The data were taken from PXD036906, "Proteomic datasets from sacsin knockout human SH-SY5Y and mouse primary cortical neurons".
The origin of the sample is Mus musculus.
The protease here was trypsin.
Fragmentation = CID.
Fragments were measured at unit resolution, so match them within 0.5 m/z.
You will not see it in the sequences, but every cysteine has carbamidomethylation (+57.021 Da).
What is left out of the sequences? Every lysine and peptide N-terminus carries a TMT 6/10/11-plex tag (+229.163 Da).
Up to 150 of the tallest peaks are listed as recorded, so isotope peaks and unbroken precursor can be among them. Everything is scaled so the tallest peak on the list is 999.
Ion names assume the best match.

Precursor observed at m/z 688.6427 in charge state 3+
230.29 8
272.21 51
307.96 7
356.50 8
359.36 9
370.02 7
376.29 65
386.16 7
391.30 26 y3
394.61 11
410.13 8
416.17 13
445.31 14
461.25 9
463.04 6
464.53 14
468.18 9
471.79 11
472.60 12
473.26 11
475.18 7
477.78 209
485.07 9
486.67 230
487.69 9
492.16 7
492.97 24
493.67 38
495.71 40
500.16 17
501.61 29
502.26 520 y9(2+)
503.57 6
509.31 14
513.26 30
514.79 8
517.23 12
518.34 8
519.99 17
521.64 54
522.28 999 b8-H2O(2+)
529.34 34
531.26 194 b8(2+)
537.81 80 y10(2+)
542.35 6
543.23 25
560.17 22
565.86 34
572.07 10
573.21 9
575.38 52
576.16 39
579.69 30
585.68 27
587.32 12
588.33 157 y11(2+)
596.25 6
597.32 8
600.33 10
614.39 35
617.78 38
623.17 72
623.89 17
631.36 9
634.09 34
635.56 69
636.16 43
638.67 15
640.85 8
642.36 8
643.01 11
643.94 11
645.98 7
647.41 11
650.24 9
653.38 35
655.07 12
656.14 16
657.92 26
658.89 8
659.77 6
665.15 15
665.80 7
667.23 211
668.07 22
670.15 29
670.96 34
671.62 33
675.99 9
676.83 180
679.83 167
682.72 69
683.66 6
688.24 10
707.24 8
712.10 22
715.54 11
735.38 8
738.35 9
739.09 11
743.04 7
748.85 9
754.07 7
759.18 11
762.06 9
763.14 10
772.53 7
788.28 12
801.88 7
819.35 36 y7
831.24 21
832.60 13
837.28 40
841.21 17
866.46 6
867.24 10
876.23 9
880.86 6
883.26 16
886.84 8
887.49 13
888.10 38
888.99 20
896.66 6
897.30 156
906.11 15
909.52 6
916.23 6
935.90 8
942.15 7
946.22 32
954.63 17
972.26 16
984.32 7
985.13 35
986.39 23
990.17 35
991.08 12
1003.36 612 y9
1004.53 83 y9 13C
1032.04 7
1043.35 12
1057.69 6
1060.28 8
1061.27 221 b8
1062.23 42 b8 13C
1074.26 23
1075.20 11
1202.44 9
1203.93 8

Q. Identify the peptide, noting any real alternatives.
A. GCEPDTTAPSGQNESER
Estimated confidence: 0.99

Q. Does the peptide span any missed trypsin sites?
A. Zero.

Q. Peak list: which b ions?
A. b8.

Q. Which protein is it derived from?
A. Voltage-dependent R-type calcium channel subunit alpha-1E (Cacna1e, Q61290), residues 1680 to 1696.

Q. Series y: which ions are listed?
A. y3, y7, y9, y10 and y11.